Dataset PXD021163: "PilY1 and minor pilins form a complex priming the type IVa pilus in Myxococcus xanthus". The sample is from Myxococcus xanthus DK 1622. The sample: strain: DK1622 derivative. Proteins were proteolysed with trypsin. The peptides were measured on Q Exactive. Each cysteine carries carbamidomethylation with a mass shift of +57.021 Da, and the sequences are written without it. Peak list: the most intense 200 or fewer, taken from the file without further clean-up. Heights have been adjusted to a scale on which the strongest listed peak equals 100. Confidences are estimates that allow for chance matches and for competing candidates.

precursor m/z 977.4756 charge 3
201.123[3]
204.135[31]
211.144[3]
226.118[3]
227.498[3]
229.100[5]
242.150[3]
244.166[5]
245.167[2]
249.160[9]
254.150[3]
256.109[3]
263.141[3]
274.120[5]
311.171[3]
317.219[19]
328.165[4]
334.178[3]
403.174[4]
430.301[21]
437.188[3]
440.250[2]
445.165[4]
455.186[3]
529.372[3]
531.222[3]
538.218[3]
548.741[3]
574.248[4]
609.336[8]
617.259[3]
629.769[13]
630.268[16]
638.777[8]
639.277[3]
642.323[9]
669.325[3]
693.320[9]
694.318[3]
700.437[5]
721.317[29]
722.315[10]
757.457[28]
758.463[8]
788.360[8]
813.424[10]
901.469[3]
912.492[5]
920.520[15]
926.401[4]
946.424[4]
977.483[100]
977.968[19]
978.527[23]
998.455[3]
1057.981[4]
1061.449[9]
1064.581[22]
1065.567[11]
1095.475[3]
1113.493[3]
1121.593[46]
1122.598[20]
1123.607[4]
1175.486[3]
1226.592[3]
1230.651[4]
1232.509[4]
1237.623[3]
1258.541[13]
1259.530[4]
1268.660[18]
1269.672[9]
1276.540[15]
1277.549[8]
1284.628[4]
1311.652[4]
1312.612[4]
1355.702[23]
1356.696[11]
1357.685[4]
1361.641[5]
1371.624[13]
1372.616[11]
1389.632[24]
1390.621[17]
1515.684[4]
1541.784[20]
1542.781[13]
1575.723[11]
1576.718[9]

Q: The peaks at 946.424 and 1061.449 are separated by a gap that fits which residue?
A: Gap of 115.025 observed, consistent with residue mass 115.027 for aspartate (D).

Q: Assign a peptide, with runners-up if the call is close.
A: YICHFPQDNTIWSFGSGYGGNVLLGK (90%)

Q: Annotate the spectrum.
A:
204.135 → y2
317.219 → y3
430.301 → y4
529.372 → y5
700.437 → y7
757.457 → y8
920.520 → y9
1064.581 → y11
1121.593 → y12
1268.660 → y13
1355.702 → y14
1541.784 → y15
437.188 → b3
574.248 → b4
721.317 → b5
946.424 → b7
1061.449 → b8
531.222 → b8 2+
1175.486 → b9
1276.540 → b10
638.777 → b10 2+
1389.632 → b11
1575.723 → b12
788.360 → b12 2+
1258.541 → b10-H2O
629.769 → b10-H2O 2+
630.268 → b10-NH3 2+
1371.624 → b11-H2O
249.160 → a2
693.320 → a5
1361.641 → a11
226.118 → internal-PQ
274.120 → internal-IC
328.165 → internal-GGNV
445.165 → internal-CHF
455.186 → internal-PQDN
669.325 → internal-PQDNTI
639.277 → b10 2+ 13C
694.318 → a5 13C
722.315 → b5 13C
758.463 → y8 13C
1122.598 → y12 13C
1123.607 → y12 13C2
1269.672 → y13 13C
1277.549 → b10 13C
1356.696 → y14 13C
1372.616 → b11-H2O 13C
1542.781 → y15 13C
1576.718 → b12 13C

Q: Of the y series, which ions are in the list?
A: y2, y3, y4, y5, y7, y8, y9, y11, y12, y13, y14 and y15.

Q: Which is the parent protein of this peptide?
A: Phosphoenolpyruvate carboxykinase [GTP] (pckG, Q1DCV2), residues 193 to 218.

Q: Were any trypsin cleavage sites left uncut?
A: No.